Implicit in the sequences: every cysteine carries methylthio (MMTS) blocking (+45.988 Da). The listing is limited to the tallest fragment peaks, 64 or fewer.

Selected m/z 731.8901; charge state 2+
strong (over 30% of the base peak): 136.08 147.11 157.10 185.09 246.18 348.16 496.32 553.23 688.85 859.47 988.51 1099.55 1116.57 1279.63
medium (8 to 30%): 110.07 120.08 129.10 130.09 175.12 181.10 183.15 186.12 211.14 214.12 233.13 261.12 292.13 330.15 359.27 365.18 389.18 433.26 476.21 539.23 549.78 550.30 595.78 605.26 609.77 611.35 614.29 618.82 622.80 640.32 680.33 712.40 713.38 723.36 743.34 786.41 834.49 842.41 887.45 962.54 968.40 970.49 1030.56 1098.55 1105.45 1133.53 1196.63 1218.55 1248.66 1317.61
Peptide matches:
1. SPYQKFTDHLVK - 0.99
Mass error: +2.8 ppm
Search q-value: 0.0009
From protein: RCG27889 (rCG_27889, A6IE69)
Protein positions: 43-54
Interpreted peaks: y1 = 147.11, y2 = 246.18, y3 = 359.27, y4 = 496.32, y5 = 611.35, y6 = 712.40, y7 = 859.47, b2 = 185.09, b3 = 348.16, b4 = 476.21, y1-H2O = 129.10, y1-NH3 = 130.09, b3-H2O = 330.15, a2 = 157.10, internal PYQ = 389.18, Imm-H = 110.07, Imm-F = 120.08, Imm-Y = 136.08

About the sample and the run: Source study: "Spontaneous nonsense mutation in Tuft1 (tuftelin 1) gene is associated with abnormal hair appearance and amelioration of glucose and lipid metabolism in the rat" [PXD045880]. The analysed material came from Rattus norvegicus. Recorded for this sample: strain: BXH6 recombinant inbred; material: liver; genotype: Tuft1 nonsense mutant. For digestion, trypsin was used. Instrument used: Orbitrap Exploris 480. Fragmentation used: HCD.